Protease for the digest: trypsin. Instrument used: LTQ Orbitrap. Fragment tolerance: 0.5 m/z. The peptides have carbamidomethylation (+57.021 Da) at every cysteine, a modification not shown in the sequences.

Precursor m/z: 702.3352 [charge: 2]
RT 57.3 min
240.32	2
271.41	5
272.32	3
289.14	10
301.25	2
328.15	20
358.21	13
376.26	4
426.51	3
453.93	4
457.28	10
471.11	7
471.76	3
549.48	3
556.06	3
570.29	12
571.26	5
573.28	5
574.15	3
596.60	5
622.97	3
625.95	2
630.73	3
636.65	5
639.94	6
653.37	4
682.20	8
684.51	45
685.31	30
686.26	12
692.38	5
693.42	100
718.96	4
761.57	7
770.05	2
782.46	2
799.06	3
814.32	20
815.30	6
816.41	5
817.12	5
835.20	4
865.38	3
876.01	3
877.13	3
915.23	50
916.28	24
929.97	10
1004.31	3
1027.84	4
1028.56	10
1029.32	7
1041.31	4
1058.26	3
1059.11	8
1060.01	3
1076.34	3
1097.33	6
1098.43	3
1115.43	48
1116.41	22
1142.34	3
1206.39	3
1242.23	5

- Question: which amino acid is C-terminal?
  Arginine, written R.

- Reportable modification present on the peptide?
  Affirmative: a heavy SILAC label on R11.

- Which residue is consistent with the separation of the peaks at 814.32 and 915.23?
  The distance between the peaks is 100.91, which fits the residue mass of threonine (T), 101.05.

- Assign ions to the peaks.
  289.14 -> b2, 328.15 -> y2, 358.21 -> b3-18, 376.26 -> b3, 457.28 -> y3, 471.11 -> b4-18, 570.29 -> y4, 571.26 -> y4 isotope, 573.28 -> b5-17, 693.42 -> p-18^2, 814.32 -> y6, 815.30 -> y6 isotope, 915.23 -> y7, 916.28 -> y7 isotope, 1028.56 -> y8, 1058.26 -> b9-18, 1076.34 -> b9, 1115.43 -> y9, 1116.41 -> y9 isotope, 1206.39 -> b10-17

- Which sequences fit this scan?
  CQSLTEDLEFR[+6.0201] - 99%

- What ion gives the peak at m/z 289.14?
  Peak at m/z 289.14, assigned b2: the first 2 residues (CQ), charge 1+.

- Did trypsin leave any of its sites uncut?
  No site was missed.